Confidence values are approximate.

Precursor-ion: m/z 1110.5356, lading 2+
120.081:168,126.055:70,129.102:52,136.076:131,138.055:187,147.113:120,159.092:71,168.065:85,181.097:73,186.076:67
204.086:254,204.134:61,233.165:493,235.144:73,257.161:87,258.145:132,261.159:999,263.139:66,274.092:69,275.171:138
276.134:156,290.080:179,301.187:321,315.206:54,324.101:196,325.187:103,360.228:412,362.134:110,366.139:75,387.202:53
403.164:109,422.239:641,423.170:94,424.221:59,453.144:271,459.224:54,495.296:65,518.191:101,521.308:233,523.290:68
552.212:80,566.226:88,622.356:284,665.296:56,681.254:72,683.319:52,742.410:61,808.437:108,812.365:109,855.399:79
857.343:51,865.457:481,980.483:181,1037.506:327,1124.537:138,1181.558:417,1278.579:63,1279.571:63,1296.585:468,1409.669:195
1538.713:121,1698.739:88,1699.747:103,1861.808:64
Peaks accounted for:
147.113,y1 +K
275.171,y2 +Q
422.239,y3 +F
521.308,y4 +V
622.356,y5 +T
808.437,y6 +W
865.457,y7 +G
261.159,b2 +FL
360.228,b3 +V
523.290,b4 +Y
683.319,b5 +C[+57.0215]
812.365,b6 +E
1699.747,b15
129.102,y1-H2O
257.161,y2-H2O
258.145,y2-NH3
1278.579,y12-NH3
233.165,a2
495.296,a4
235.144,int(VY-CO)
263.139,int(VY)
276.134,int(FQ)
290.080,int(C[+57.0215]E)
324.101,int(YC[+57.0215])
387.202,int(WTV)
403.164,int(C[+57.0215]EI)
423.170,int(VYC[+57.0215])
453.144,int(YC[+57.0215]E)
518.191,int(C[+57.0215]EID)
552.212,int(VYC[+57.0215]E)
566.226,int(YC[+57.0215]EI)
120.081,imm F
136.076,imm Y
159.092,imm W
Call: FLVYC[+57.0215]EIDGSGNGWTVFQK, high
Modifications: carbamidomethylation on C5
Formula: C102H146N24O30S
Precursor error: +9.4 ppm
Intensity explained: 62%
Backbone bonds with an ion: 12 of 18
Source protein: Fibrinogen gamma chain (FGG, P02679)
Species: Homo sapiens
Precursor neutral mass: 2219.057 Da
Order taken from the database: F1-L2, I7-N12

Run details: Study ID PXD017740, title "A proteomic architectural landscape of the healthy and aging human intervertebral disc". Species sampled: Homo sapiens. Spatial proteomics of human lumbar intervertebral discs from a young and an aged cadaver, sampling 11 locations (outer and inner annulus fibrosus, nucleus pulposus and transition zone) across three disc levels to build a reference proteome and describe age-related changes. The sample: material: intervertebral disc; extract: 4M guanidine hydrochloride extract, tryptic peptides; fraction: high pH reversed-phase fraction 2. The proteins underwent trypsin digestion. The peptide ions were fragmented by HCD; the mass spectrometer was Orbitrap Fusion Lumos.